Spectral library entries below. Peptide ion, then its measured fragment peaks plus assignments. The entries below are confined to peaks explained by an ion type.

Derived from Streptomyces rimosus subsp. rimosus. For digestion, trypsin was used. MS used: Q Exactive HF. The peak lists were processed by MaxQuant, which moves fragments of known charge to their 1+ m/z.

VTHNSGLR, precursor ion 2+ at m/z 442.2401
683.362 , 1000 = y6
110.072 , 581 = Imm-H
546.301 , 532 = y5
72.082 , 418 = Imm-V
784.408 , 398 = y7
175.119 , 235 = y1
432.257 , 148 = y4
173.129 , 121 = a2
239.114 , 90 = int. TH
529.277 , 55 = y5-NH3
171.113 , 54 = int. GL
74.061 , 44 = Imm-T
252.108 , 43 = int. HN
345.225 , 43 = y3
383.704 , 37 = y7-H2O 2+
333.670 , 36 = y6-NH3 2+
221.103 , 34 = int. TH-H2O
112.088 , 34 = Imm-R-NH3
201.124 , 32 = b2
158.093 , 31 = y1-NH3
259.104 , 21 = int. NSG
211.120 , 19 = int. TH-CO
86.097 , 18 = Imm-L/I
Assignment confidence: 99%

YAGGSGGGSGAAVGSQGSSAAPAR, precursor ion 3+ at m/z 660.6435
716.370 , 1000 = y8
988.483 , 599 = y11
343.209 , 339 = y3
893.377 , 333 = b12
572.317 , 291 = y6
822.341 , 278 = b11
414.249 , 266 = y4
485.285 , 230 = y5
175.119 , 225 = y1
875.364 , 199 = b12-H2O
844.429 , 194 = y9
970.468 , 175 = y11-H2O
136.076 , 174 = Imm-Y
207.113 , 151 = a2
931.462 , 124 = y10
326.182 , 109 = y3-NH3
827.403 , 108 = y9-NH3
235.108 , 108 = b2
1087.550 , 88 = y12
804.325 , 76 = b11-H2O
992.452 , 74 = b13
413.712 , 68 = y9-H2O 2+
216.099 , 67 = int. SQ
255.109 , 65 = int. GSQ-H2O
698.359 , 65 = y8-H2O
145.061 , 61 = int. GS
974.436 , 59 = b13-H2O
751.300 , 54 = b10
273.121 , 53 = int. GSQ
330.142 , 42 = int. GSQG
186.087 , 34 = int. QG
143.117 , 33 = int. AV-CO
733.298 , 32 = b10-H2O
171.112 , 30 = int. AV
158.092 , 26 = y1-NH3
865.386 , 25 = a12
157.097 , 24 = int. VG
198.088 , 24 = int. SQ-H2O
169.097 , 23 = int. AP
589.238 , 22 = b8-H2O
794.347 , 19 = a11
1049.465 , 17 = b14
397.221 , 17 = y4-NH3
532.216 , 16 = b7-H2O
Assignment confidence: 99%

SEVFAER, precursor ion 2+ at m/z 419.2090
72.082 , 1000 = Imm-V
175.120 , 700 = y1
217.083 , 371 = b2
189.088 , 357 = a2
522.269 , 339 = y4
621.337 , 326 = y5
375.200 , 142 = y3
158.093 , 89 = y1-NH3
120.082 , 88 = Imm-F
60.045 , 79 = a1
304.160 , 64 = y2
102.056 , 60 = Imm-E
112.088 , 57 = Imm-R-NH3
84.045 , 40 = Imm-E-H2O
358.175 , 33 = y3-NH3
286.153 , 30 = y2-H2O
445.208 , 18 = b4-H2O
505.240 , 17 = y4-NH3
316.153 , 17 = b3
157.109 , 14 = y1-H2O
Assignment confidence: 98%